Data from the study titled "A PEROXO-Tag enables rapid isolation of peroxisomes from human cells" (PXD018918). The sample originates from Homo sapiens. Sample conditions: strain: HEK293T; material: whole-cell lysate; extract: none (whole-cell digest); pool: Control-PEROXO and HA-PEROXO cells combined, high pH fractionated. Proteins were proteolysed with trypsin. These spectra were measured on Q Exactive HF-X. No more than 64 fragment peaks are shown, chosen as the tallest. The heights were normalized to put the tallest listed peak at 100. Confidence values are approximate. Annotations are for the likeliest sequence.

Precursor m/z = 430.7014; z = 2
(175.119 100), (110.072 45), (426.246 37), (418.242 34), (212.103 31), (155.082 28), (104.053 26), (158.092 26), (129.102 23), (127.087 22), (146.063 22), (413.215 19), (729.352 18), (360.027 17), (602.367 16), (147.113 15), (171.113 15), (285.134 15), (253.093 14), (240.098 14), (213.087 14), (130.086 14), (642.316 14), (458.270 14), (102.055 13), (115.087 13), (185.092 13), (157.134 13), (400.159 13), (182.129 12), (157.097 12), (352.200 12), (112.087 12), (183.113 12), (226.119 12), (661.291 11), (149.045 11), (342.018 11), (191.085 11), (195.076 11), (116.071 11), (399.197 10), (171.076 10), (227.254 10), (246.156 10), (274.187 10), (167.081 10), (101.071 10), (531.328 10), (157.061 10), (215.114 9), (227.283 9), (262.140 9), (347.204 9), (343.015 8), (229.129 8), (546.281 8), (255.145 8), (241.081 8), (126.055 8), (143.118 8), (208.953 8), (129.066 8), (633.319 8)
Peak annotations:
| m/z | ion |
|---|---|
| 175.12 | y1 +R |
| 426.25 | y4 +GPP |
| 642.32 | y6 +SE |
| 729.35 | y7 +S |
| 158.09 | y1-NH3 |
| 255.15 | y2-NH3 |
| 352.20 | y3-NH3 |
| 191.09 | a2 |
| 102.06 | imm(E) |
| 104.05 | imm(M) |
| 112.09 | imm(R-NH3) |
Ranking:
- MSSEGPPR	0.98
Mods: none
Calculated monoisotopic mass: 859.3858 Da
Error: +2.8 ppm
Explained intensity: 28%
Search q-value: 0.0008
Source protein: Ataxin-2 (ATXN2, Q99700)
Species: Homo sapiens
Measured neutral mass: 859.388 Da
Order taken from the database: S3-E4, G5-P7